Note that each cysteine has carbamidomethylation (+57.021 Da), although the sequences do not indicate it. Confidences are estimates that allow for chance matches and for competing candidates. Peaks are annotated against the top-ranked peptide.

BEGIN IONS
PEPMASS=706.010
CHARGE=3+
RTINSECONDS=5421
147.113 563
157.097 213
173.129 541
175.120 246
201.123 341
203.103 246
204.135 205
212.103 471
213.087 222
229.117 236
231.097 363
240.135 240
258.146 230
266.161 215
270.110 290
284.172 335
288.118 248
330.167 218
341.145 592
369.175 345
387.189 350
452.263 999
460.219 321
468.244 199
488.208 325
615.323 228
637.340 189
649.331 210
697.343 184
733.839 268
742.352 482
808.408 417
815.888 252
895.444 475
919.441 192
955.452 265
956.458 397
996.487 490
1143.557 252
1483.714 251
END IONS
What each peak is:
147.113,y1 +K
284.172,y2 +H
452.263,y4 +PA
637.340,y6 +GQ
808.408,y8 +GN
895.444,y9 +S
996.487,y10 +T
1143.557,y11 +F
742.352,y14^2 +PNE
815.888,y15^2 +F
157.097,b2 +VG
258.146,b3 +T
387.189,b4 +E
266.161,y2-H2O
733.839,y14-NH3^2
240.135,b3-H2O
369.175,b4-H2O
468.244,b5-H2O
955.452,b9-H2O
201.123,int EV-CO
203.103,int TE-CO
212.103,int PN
213.087,int TE-H2O
229.117,int EV
231.097,int TE
270.110,int GTE-H2O
288.118,int GTE
330.167,int TEV
341.145,int PNE
Ranking:
1) VGTEVFPNEFTSGNGQPAHK	99%
Modifications: none | Backbone bonds with an ion: 13 of 19 | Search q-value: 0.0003 | Source protein: Beta-ureidopropionase (upb-1, Q19437) | Protein positions: 291-310 | Taxon: Caenorhabditis elegans | Observed mass: 2115.008 Da

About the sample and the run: Species in the dataset: Caenorhabditis elegans and Homo sapiens. Proteins were subjected to digestion with trypsin. Setup: Q Exactive HF, HCD.